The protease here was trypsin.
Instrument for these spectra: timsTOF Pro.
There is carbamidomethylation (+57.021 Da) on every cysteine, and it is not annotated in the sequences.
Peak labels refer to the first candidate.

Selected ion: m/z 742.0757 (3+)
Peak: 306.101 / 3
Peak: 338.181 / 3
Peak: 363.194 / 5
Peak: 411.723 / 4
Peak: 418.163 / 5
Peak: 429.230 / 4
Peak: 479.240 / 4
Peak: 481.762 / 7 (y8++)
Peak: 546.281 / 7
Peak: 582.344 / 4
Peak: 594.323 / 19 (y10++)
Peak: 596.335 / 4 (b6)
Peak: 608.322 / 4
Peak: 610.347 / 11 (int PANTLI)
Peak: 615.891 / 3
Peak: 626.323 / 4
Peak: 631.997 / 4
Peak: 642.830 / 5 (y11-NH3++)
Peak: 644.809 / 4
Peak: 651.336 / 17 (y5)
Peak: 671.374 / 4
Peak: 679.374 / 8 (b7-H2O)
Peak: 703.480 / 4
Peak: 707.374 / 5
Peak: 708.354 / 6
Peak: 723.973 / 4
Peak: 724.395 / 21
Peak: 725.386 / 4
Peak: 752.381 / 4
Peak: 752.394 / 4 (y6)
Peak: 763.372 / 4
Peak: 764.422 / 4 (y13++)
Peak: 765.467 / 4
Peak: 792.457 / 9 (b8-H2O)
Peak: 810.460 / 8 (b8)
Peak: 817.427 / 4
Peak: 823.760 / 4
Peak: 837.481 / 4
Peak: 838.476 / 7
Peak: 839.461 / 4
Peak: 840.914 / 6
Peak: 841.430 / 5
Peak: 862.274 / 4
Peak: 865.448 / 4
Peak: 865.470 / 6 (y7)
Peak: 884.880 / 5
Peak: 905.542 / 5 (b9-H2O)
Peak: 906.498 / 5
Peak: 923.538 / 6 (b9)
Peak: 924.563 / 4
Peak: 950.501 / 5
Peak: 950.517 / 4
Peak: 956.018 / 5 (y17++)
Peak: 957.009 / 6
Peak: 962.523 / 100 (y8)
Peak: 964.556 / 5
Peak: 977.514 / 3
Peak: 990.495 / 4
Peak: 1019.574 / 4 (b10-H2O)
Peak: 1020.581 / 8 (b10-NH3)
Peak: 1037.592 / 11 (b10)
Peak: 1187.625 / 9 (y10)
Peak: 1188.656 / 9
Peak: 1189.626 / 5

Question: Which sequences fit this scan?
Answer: ISIPANTLINPQPITTFQQK
Confidence: almost certain, 99%

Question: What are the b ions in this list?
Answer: b6, b8, b9 and b10.

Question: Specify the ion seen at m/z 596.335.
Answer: The ion b6 gives the peak at m/z 596.335; it corresponds to the first 6 residues (ISIPAN), charge 1+.